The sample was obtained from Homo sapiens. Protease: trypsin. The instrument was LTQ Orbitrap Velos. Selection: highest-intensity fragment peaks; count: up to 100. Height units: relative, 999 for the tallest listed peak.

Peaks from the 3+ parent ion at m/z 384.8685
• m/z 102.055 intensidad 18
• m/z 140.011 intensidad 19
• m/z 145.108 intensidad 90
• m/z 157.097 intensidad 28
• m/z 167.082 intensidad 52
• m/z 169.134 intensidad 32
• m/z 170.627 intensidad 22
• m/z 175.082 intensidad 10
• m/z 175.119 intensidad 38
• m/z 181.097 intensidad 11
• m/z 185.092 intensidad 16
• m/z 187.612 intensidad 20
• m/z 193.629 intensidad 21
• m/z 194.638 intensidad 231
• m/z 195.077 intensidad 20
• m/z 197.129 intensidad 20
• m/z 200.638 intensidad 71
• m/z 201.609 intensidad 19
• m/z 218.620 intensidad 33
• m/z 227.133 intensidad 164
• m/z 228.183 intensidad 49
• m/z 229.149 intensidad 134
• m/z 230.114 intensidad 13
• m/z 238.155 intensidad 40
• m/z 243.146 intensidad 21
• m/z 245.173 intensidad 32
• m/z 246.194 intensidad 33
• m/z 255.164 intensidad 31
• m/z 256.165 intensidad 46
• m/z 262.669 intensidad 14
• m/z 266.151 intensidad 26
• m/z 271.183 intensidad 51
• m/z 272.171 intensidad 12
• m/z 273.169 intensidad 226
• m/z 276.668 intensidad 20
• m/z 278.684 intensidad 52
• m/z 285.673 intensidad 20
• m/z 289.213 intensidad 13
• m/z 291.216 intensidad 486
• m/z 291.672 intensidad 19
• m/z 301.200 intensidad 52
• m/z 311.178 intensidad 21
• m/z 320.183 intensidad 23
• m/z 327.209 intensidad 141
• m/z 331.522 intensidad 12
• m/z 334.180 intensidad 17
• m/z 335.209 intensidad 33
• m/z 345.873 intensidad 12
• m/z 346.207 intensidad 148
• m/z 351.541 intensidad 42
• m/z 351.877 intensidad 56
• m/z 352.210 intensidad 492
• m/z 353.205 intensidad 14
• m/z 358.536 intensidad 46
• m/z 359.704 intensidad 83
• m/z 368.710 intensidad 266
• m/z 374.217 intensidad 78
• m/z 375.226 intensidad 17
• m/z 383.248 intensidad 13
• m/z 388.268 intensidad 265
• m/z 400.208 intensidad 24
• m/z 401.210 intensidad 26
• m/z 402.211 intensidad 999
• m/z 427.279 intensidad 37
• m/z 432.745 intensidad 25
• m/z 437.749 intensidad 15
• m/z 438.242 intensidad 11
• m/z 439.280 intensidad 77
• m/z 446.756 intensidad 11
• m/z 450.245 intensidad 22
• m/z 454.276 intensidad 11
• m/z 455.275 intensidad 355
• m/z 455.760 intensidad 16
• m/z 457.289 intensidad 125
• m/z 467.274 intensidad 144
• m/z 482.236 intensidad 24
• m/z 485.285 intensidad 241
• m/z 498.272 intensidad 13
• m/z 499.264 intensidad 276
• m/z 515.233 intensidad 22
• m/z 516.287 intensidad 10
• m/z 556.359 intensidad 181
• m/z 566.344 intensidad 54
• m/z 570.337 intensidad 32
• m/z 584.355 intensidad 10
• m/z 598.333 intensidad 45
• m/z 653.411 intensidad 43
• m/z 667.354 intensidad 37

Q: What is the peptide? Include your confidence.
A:
* [+144.1021]-QEPVS[+79.9663]PK[+144.1021] [firm]

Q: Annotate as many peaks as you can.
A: y1 = 291.216 | y2 = 388.268 | y2^2 = 194.638 | b1 = 273.169 | b2 = 402.211 | b3 = 499.264 | b4 = 598.333 | y3-H3PO4 = 457.289 | y3-H3PO4^2 = 229.149 | y4-H3PO4 = 556.359 | y4-H3PO4^2 = 278.684 | y5-H3PO4 = 653.411 | y5-H3PO4^2 = 327.209 | b3-NH3 = 482.236 | b5-H3PO4 = 667.354 | a1 = 245.173 | a2 = 374.217 | a4 = 570.337 | precursor-H3PO4^3 = 352.210 | PV-CO internal = 169.134 | PV internal = 197.129 | Imm-E = 102.055

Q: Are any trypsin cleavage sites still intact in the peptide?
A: None were missed.

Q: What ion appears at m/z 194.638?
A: Peak m/z 194.638 -> y2^2: the last 2 residues (PK), charge 2+.